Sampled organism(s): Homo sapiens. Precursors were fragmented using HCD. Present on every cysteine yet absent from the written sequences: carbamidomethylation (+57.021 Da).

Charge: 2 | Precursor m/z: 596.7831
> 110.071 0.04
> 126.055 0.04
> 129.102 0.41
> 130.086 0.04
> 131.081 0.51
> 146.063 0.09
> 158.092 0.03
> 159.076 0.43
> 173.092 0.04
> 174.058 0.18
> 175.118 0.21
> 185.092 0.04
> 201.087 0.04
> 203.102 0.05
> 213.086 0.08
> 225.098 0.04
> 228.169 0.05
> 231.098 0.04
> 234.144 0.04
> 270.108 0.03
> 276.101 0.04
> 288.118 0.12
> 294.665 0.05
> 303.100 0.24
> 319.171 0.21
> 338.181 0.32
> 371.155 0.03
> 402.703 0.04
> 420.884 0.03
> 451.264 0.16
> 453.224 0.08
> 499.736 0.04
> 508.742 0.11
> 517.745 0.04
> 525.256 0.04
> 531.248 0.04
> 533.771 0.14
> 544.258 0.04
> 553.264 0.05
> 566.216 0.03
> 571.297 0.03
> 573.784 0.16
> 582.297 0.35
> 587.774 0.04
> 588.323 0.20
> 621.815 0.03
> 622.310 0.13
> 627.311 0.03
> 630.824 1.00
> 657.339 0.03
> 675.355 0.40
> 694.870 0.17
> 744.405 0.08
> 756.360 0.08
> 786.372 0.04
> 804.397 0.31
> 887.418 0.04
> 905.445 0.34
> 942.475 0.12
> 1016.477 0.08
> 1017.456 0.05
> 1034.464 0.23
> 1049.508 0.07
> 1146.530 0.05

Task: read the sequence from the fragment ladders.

With a charge of 2+, the precursor at m/z 596.7831 amounts to 1191.552 Da as a neutral molecule.

y series, read from the C-terminus, beginning at water plus a proton (19.018):
y1 175.118: +156.100 = R
y2 338.181: +163.063 = Y
y3 451.264: +113.083 = L/I
y4 588.323: +137.059 = H
y5 675.355: +87.032 = S
y6 804.397: +129.042 = E
y7 905.445: +101.048 = T
Delta mass, final y ion to intact peptide (MH+): 287.11 = a mass that would fit T + W

Stepping through the b ions from the N-terminus, beginning from a proton (1.007):
b2 159.076: +158.069 = a mass that would fit A + S, or G + T
b3 288.118: +129.042 = E

So far the sequence reads {158.069}ETESHLYR, with masses in place of the unread parts. L is written for L/I.

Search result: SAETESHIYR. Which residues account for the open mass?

- SA: calculated 158.069, observed 158.069
Calculated mass 1191.552 Da; observed 1191.552 Da.

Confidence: firm
Assigned peaks: 131.081 is a2 | 159.076 is b2 | 675.355 is y5 | 905.445 is y7 | 338.181 is y2 | 804.397 is y6 | 175.118 is y1 | 588.323 is y4 | 451.264 is y3 | 288.118 is b3 | 508.742 is y8-H2O++ | 453.224 is y7++ | 213.086 is internal-ET-H2O | 1016.477 is y8-H2O | 203.102 is internal-ET-CO | 553.264 is y9++ | 1017.456 is y8-NH3 | 173.092 is internal-AE-CO | 201.087 is internal-AE | 231.098 is internal-ET | 587.774 is parent-H2O++ | 544.258 is y9-H2O++ | 517.745 is y8++ | 225.098 is internal-SH | 110.071 is immonium H | 402.703 is y6++ | 657.339 is y5-H2O | 371.155 is b4-H2O | 158.092 is y1-NH3 | 270.108 is b3-H2O | 571.297 is y4-NH3